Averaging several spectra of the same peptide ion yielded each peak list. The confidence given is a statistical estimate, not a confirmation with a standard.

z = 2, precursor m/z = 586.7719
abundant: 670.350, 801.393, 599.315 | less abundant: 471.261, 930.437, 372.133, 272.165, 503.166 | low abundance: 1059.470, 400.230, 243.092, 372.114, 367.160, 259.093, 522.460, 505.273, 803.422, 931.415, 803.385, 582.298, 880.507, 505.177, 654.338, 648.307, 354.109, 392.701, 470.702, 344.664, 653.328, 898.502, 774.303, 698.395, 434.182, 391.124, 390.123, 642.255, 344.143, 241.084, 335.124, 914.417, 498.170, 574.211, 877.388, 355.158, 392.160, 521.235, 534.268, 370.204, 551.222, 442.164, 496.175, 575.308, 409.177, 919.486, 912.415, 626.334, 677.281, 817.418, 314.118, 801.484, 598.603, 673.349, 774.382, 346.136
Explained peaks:
- 272.165: y2
- 400.230: y3
- 471.261: y4
- 599.315: y5
- 670.350: y6
- 801.393: y7
- 930.437: y8
- 1059.470: y9
- 243.092: b2
- 372.133: b3
- 503.166: b4
- 574.211: b5
- 582.298: y5-NH3
- 653.328: y6-NH3
- 912.415: y8-H2O
- 521.235: y9-H2O²⁺
- 344.143: a3
- 372.114: int(EEM-H2O)
- 390.123: int(EEM)
Call: (+42.01)-AEEMAQAQPR
Certainty: 0.99
Mods: acetylation on the N-terminus
Calculated mass: 1171.5292 Da
Intensity explained: 71%
Order taken from the database: P9-R10

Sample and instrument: Sample species: Zea mays. MS/MS fragmentation: CID.